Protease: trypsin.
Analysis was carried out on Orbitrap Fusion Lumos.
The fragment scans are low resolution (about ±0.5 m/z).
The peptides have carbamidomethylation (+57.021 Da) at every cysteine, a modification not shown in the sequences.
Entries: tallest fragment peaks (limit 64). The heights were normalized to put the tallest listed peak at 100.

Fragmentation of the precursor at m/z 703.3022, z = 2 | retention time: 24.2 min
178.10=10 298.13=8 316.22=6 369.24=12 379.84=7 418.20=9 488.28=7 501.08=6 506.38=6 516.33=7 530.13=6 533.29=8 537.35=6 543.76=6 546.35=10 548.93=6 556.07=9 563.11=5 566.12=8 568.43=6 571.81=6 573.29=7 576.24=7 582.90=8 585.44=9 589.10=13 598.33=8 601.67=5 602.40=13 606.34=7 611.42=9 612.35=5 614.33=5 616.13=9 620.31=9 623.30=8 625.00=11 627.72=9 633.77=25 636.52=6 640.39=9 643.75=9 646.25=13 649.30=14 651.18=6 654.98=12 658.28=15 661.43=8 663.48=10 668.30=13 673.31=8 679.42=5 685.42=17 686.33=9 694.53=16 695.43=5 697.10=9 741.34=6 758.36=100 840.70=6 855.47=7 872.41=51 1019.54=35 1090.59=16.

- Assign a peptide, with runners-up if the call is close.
  1. EGEAFNPQDNER	99%

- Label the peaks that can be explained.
  y6	758.36
y7	872.41
y8	1019.54
y9	1090.59
parent-H2O++	694.53
b4-H2O	369.24
a6	620.31
y3	418.20
y4	533.29
y5	661.43
b3-H2O	298.13
y6++	379.84
y6-NH3	741.34
a5	506.38
b3	316.22

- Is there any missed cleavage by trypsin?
  There are none.

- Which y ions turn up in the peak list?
  y3, y4, y5, y6, y7, y8 and y9.

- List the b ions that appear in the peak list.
  b3.

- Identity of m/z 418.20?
  m/z 418.20: y3, the last 3 residues (NER), charge 1+.